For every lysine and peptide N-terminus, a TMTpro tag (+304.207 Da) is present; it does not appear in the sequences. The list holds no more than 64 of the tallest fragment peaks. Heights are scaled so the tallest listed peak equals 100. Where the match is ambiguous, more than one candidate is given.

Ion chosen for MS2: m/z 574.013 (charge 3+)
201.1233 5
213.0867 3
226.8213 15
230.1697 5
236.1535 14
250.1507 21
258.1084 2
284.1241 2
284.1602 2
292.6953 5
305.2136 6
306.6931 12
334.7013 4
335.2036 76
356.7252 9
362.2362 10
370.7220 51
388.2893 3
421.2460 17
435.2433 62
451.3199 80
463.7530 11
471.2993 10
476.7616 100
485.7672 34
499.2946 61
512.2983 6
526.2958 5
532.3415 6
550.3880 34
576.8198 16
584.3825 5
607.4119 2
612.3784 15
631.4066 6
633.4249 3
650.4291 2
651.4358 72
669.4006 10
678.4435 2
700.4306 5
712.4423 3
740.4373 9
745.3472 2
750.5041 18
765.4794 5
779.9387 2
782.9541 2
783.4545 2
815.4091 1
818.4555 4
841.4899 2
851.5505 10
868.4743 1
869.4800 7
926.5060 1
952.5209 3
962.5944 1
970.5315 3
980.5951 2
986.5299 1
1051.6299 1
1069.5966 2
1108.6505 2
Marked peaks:
451.32	y1+
550.39	y2+
651.44	y3+
750.50	y4+
851.55	y5+
980.60	y6+
1051.63	y7+
1108.65	y8+
362.24	b1+
499.29	b2+
250.15	b2++
612.38	b3+
306.69	b3++
669.40	b4+
335.20	b4++
740.44	b5+
370.72	b5++
869.48	b6+
435.24	b6++
970.53	b7+
485.77	b7++
1069.60	b8+
633.42	y3-H2O+
952.52	b7-H2O+
476.76	b7-H2O++
526.30	b8-H2O++
576.82	b9-H2O++
471.30	a2+
584.38	a3+
712.44	a5+
841.49	a6+
201.12	internal TV
258.11	internal GAE
305.21	cleaved tag
Peptide matches: {"GHLGAETVTVK": "high, 99%"}
Modifications: only the fixed ones; Calculated monoisotopic mass: 1719.0176 Da; Backbone bonds with an ion: 10 of 10; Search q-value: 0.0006; Protein match: Large ribosomal subunit protein uL3 (rplC, Q6MJ15); Location: 177-187; Organism: Bdellovibrio bacteriovorus; Precursor neutral mass: 1719.017 Da; Cleavage: one end was not made by the enzyme; Residues the ladder does not order: none

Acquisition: Proteins were digested with trypsin. Spectrometer: Orbitrap Fusion Lumos.